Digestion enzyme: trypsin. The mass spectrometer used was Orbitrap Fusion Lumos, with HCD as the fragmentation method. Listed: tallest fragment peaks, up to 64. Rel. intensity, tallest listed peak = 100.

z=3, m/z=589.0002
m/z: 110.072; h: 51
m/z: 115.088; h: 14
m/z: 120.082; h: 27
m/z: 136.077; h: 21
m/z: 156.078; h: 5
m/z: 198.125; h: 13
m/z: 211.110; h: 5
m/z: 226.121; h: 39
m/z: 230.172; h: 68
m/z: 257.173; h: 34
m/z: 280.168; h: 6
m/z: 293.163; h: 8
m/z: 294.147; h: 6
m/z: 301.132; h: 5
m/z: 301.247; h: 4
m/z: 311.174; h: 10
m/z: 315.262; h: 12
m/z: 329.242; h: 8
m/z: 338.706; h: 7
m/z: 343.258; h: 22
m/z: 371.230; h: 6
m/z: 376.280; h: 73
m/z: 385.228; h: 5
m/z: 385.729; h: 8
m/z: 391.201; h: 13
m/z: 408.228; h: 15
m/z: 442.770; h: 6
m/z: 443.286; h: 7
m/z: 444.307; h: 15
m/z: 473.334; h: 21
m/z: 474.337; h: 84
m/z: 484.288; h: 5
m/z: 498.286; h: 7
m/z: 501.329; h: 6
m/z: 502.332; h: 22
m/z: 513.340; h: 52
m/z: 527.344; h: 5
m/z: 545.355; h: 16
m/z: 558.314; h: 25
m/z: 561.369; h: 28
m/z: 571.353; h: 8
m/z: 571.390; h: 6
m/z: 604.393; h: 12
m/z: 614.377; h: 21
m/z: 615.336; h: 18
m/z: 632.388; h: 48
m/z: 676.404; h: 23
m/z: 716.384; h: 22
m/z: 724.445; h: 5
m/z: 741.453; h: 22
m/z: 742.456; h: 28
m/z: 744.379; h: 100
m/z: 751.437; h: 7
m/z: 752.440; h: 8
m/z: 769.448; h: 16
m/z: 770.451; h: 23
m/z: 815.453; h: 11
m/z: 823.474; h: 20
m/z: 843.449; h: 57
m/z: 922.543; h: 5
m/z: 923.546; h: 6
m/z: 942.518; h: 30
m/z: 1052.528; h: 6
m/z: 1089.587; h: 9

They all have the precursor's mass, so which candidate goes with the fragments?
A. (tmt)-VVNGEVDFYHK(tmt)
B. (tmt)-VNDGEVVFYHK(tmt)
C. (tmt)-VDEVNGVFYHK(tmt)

B, which is (tmt)-VNDGEVVFYHK(tmt).

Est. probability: 99%
Marked peaks: 376.280 -> y1, 513.340 -> y2, 257.173 -> y2²⁺, 676.404 -> y3, 338.706 -> y3²⁺, 823.474 -> y4, 922.543 -> y5, 329.242 -> b1, 443.286 -> b2, 558.314 -> b3, 615.336 -> b4, 744.379 -> b5, 843.449 -> b6, 942.518 -> b7, 1089.587 -> b8, 301.247 -> a1, 716.384 -> a5, 815.453 -> a6, 301.132 -> internal-YH, 110.072 -> H immonium, 120.082 -> F immonium, 136.077 -> Y immonium, 230.172 -> cleaved tag